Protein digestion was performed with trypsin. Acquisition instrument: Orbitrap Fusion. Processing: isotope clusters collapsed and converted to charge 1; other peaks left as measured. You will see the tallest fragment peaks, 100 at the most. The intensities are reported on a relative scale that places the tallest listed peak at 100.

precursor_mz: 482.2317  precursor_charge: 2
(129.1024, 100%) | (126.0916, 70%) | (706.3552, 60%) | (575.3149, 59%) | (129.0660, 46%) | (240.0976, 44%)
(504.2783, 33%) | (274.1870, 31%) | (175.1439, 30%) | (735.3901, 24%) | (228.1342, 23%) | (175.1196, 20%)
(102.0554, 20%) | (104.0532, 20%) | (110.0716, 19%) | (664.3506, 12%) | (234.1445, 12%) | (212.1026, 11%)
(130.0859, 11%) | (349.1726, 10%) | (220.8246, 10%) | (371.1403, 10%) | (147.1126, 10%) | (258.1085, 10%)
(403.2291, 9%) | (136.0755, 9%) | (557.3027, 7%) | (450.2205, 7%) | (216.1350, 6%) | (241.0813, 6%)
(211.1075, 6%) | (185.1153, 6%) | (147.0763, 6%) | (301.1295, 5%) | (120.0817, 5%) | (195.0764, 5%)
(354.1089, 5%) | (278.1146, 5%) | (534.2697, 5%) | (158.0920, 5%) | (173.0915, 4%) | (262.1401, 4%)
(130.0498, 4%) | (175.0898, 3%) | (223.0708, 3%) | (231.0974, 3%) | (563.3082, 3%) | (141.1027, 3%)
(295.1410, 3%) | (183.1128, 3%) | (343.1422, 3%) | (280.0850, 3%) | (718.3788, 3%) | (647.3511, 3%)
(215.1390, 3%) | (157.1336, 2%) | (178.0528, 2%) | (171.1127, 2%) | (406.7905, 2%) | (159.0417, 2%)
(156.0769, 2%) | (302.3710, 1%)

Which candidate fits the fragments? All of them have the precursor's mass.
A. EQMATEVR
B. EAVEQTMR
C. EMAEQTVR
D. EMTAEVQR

A: EQMATEVR. b and y ions matched to peaks: 7 for A, 1 for B, 2 for C and 1 for D.

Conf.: secure
Peak labels: {"102.0554": "a1+", "104.0532": "imm M", "158.0920": "y1-NH3+", "175.1196": "y1+", "240.0976": "b2-H2O+", "241.0813": "b2-NH3+", "258.1085": "b2+", "274.1870": "y2+", "371.1403": "b3-H2O+", "403.2291": "y3+", "504.2783": "y4+", "557.3027": "y5-H2O+", "575.3149": "y5+", "706.3552": "y6+"}